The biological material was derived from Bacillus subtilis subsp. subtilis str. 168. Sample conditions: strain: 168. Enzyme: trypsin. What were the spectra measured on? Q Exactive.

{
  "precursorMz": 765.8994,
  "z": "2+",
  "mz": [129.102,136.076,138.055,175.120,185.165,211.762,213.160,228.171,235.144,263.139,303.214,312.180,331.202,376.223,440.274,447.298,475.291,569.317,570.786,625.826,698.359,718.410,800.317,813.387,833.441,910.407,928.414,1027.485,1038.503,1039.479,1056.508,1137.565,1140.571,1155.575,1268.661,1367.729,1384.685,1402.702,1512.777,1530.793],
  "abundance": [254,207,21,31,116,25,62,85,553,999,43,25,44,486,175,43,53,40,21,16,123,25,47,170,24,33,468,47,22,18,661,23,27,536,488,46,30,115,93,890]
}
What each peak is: 129.102 y1-H2O, 136.076 imm(Y), 185.165 internal-VI-CO, 213.160 internal-VI, 228.171 internal-VK, 235.144 a2, 263.139 b2, 303.214 y2, 376.223 b3, 440.274 y3, 447.298 a4, 475.291 b4, 569.317 y4, 625.826 y10-H2O^2, 698.359 y5, 718.410 b6, 813.387 y6, 833.441 b7, 910.407 y7-H2O, 928.414 y7, 1038.503 y8-H2O, 1039.479 y8-NH3, 1056.508 y8, 1137.565 y9-H2O, 1155.575 y9, 1268.661 y10, 1367.729 y11, 1384.685 b11, 1530.793 precursor
Candidate peptides:
#1 YVIVKDDEEHRK, 99%
Modifications: none
Molecular formula: C67H107N19O22
Calculated monoisotopic mass: 1529.7838 Da
Precursor mass error: +0.3 ppm
Matched intensity: 93%
Bonds covered: 11 of 11
Protein match: Sporulation-control protein spo0M (spo0M, P71088)
Residues: 59-70
Organism: Bacillus subtilis
Neutral mass: 1529.784 Da